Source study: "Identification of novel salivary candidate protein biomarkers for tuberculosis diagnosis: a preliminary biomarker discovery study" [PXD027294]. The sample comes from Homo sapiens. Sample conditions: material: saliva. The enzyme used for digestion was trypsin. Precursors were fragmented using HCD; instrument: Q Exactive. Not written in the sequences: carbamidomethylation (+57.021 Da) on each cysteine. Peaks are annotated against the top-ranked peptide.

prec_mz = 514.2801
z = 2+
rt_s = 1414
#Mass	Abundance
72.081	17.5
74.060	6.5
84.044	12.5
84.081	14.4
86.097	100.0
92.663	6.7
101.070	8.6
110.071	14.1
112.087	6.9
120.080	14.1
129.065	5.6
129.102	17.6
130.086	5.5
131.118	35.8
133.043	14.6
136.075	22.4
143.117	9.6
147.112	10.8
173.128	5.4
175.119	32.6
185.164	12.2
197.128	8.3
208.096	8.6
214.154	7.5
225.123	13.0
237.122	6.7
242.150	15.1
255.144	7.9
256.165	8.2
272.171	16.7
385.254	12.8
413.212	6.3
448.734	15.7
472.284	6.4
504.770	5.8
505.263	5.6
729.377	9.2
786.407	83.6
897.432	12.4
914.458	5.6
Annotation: 175.119 [y(1)], 272.171 [y(2)], 385.254 [y(3)], 729.377 [y(6)], 786.407 [y(7)], 914.458 [y(8)], 242.150 [b(2)], 255.144 [y(2)-17], 897.432 [y(8)-17], 448.734 [y(8)-18^2], 225.123 [b(2)-17], 214.154 [a(2)], 84.044 [imm(E-18)], 86.097 [imm(L/I)], 101.070 [imm(Q)], 112.087 [imm(R-17)]
Best candidate: LQGSQELPR 0.99
Elemental formula: C43H74N14O15
Intensity explained: 57%
Bonds covered: 6 of 8
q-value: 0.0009
Peptide ends: one end was not made by the enzyme